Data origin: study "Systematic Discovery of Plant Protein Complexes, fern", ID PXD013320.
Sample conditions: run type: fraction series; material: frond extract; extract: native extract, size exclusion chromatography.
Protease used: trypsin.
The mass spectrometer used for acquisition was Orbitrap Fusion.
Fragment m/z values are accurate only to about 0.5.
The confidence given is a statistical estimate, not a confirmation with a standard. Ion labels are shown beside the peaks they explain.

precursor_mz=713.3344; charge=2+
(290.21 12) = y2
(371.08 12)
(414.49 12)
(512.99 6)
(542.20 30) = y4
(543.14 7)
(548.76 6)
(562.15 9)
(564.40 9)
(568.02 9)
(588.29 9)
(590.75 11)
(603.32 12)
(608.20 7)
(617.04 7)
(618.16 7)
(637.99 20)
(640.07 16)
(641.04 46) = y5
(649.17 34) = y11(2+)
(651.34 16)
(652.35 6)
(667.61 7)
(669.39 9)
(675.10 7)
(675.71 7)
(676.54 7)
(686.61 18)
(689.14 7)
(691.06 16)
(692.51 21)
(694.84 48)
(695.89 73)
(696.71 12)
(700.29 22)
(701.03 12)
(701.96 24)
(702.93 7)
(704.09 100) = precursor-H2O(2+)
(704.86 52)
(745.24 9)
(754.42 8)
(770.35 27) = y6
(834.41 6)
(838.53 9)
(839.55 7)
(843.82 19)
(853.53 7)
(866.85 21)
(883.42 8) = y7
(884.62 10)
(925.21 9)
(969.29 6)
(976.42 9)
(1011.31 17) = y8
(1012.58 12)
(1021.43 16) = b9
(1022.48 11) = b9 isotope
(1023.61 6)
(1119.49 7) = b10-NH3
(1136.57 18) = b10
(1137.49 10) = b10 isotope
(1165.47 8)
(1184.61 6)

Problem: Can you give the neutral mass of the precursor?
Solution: 1424.654 Da, found by subtracting 1.00728 from the m/z and multiplying the difference by 2.

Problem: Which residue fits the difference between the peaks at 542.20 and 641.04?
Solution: A gap of 98.84 fits valine (V), residue mass 99.07.

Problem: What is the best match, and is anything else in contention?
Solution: EGVEQIEVHDDR, probability 99%

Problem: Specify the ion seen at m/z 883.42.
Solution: The peak at m/z 883.42 is y7: the last 7 residues (IEVHDDR), charge 1+.